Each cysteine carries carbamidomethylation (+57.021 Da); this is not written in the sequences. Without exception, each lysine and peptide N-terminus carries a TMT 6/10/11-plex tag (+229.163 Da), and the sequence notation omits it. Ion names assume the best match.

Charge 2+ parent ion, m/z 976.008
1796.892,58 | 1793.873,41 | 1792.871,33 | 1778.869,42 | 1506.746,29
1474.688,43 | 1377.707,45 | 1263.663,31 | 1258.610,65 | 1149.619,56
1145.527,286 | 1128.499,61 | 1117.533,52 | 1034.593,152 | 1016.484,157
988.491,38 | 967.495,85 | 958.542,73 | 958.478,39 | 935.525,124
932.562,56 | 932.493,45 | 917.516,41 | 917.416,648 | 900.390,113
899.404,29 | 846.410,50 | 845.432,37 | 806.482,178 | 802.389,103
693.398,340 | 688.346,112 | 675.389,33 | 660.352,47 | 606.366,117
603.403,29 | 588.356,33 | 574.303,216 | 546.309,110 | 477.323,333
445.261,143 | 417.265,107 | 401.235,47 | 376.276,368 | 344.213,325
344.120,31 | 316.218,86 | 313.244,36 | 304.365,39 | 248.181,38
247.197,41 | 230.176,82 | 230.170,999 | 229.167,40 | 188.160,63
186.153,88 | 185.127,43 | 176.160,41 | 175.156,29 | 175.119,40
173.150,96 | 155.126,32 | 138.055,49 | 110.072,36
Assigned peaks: 376.276 -> y1 +K; 477.323 -> y2 +T; 606.366 -> y3 +E; 693.398 -> y4 +S; 806.482 -> y5 +I; 935.525 -> y6 +E; 1034.593 -> y7 +V; 1149.619 -> y8 +D; 1263.663 -> y9 +N; 1377.707 -> y10 +N; 1506.746 -> y11 +E; 344.213 -> b1 +N; 445.261 -> b2 +T; 574.303 -> b3 +E; 688.346 -> b4 +N; 802.389 -> b5 +N; 917.416 -> b6 +D; 1016.484 -> b7 +V; 1145.527 -> b8 +E; 1258.610 -> b9 +I; 1474.688 -> b11 +SE; 588.356 -> y3-H2O; 675.389 -> y4-H2O; 917.516 -> y6-H2O; 899.404 -> b6-H2O; 900.390 -> b6-NH3; 1128.499 -> b8-NH3; 316.218 -> a1; 417.265 -> a2; 546.309 -> a3; 660.352 -> a4; 988.491 -> a7; 1117.533 -> a8; 967.495 -> precursor-NH3^2; 344.120 -> int NND; 230.170 -> intact tag
Best match: NTENNDVEISETK
Conf.: high
Mods: only the fixed ones; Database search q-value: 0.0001; Observed mass: 1950.001 Da; Order not shown by the fragments: none

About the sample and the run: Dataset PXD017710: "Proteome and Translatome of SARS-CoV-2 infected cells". Origin (species): Homo sapiens. Experimental condition: run type: fraction series; material: cells; fraction: 1. The protease used was trypsin. Instrument and fragmentation method: Q Exactive HF, HCD.